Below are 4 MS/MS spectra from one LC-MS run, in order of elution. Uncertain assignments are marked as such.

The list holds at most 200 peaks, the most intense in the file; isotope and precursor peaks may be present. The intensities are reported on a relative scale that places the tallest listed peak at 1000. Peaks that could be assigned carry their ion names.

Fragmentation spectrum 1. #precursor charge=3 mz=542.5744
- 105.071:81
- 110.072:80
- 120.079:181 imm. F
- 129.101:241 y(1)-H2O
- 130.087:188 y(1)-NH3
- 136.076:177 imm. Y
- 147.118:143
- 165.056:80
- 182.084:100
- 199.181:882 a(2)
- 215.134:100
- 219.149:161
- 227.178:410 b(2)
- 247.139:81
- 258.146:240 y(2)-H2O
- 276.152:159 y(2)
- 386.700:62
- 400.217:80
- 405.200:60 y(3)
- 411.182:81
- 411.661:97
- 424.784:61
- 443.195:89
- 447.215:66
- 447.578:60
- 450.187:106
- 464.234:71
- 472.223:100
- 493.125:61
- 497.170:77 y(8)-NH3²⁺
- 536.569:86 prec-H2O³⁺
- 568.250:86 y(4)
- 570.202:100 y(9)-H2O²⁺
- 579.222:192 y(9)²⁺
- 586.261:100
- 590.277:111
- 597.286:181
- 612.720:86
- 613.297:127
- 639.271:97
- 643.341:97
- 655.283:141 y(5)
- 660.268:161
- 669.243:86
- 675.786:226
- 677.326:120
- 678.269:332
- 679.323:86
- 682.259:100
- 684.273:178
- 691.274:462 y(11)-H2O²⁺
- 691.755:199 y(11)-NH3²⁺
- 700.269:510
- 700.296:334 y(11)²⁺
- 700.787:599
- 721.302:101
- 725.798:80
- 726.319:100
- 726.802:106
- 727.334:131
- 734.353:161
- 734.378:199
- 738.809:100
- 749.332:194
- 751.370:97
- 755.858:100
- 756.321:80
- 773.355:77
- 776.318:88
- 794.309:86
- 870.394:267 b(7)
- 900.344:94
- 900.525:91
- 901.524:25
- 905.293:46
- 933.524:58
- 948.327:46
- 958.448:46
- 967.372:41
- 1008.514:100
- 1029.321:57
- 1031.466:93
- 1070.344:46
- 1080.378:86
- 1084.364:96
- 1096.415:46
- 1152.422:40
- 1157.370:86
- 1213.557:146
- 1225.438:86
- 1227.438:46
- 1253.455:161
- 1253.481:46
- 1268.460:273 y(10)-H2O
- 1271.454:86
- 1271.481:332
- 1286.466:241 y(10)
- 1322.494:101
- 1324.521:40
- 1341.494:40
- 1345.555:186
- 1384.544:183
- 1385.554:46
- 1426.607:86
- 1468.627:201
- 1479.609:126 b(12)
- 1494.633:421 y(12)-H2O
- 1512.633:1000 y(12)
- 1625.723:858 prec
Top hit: LLLEFTDTSYEEK plus a calcium ion in place of two protons (+37.947 Da), site not determined
Match confidence: strong
Neutral mass: 1624.701 Da

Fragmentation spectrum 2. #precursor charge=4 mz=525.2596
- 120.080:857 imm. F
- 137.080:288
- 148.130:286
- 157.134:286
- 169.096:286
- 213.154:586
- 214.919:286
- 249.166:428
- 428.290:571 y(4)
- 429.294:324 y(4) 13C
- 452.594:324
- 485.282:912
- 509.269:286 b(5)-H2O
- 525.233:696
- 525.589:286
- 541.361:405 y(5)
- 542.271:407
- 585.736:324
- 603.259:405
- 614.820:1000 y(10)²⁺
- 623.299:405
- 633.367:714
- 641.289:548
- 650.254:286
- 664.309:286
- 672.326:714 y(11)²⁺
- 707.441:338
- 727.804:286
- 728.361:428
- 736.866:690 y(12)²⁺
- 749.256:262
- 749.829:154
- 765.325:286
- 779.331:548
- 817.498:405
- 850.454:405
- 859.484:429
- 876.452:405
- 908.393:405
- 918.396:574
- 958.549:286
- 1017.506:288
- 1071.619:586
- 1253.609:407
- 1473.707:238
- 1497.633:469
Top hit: NPLTTVEDPYLFELPALK with a calcium ion in place of two protons (+37.947 Da) (unlocalised)
Match confidence: weak
Neutral mass: 2097.009 Da

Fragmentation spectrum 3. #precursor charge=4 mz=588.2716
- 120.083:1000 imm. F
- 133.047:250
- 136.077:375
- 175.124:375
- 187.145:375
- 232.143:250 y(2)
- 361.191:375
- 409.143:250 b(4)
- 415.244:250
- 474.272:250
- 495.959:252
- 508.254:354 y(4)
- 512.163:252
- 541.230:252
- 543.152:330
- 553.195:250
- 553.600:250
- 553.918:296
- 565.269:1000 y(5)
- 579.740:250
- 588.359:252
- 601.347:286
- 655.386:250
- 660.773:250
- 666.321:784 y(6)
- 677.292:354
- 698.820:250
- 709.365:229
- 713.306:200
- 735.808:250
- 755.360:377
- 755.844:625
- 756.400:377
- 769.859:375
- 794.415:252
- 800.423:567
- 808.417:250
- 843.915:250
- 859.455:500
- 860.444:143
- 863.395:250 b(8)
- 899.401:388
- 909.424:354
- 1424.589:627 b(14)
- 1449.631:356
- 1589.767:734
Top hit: ADLAQNVLLC(cam)GGSSLFTGFEGR plus a calcium ion in place of two protons (+37.947 Da), site not determined
Match confidence: weak
Neutral mass: 2349.057 Da

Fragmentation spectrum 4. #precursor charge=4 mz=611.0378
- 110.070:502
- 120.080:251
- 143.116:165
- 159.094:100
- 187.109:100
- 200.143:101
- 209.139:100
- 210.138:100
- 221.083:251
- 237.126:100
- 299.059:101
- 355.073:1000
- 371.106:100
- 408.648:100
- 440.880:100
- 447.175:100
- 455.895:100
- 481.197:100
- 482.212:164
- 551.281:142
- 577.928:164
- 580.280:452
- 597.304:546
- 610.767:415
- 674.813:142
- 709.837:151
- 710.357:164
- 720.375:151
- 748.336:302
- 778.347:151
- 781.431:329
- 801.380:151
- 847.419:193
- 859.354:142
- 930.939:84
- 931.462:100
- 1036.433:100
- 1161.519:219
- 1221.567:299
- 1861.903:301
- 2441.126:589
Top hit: unidentified
Neutral mass: 2440.122 Da

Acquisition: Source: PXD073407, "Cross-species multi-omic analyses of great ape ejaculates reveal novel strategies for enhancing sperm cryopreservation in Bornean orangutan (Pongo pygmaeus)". The study covers Pan troglodytes and Pongo pygmaeus. Experimental condition: material: sperm cells. Enzyme: trypsin. The spectra were recorded on Orbitrap Fusion.